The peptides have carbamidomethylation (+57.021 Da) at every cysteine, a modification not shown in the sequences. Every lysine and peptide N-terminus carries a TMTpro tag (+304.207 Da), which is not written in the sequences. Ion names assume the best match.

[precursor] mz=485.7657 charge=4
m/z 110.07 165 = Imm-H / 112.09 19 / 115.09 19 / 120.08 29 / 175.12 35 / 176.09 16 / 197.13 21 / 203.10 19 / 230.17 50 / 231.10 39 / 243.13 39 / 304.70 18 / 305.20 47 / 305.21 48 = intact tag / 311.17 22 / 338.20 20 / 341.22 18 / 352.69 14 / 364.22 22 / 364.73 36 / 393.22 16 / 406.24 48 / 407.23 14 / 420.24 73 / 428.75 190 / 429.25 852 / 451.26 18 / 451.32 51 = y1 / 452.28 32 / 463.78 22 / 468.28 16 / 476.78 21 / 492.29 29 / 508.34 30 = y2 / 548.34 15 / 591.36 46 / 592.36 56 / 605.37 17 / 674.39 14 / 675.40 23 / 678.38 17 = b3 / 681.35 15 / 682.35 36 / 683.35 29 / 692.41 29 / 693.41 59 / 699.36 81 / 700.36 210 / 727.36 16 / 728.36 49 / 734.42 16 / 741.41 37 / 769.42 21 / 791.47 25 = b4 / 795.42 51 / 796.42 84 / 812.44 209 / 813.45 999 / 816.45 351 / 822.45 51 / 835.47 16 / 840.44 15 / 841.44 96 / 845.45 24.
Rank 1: LMELHGEGSSSGK (0.90)
Elemental formula: C70[13C]14H140N18[15N]4O27S
Theoretical neutral mass: 1939.0330 Da
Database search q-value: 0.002
Protein: Small ribosomal subunit protein eS1 (RPS3A, P61247)

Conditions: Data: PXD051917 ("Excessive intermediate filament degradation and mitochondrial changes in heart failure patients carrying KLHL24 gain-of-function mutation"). Sample organism: Homo sapiens. Digestion enzyme: trypsin. Acquisition: HCD on Orbitrap Exploris 480.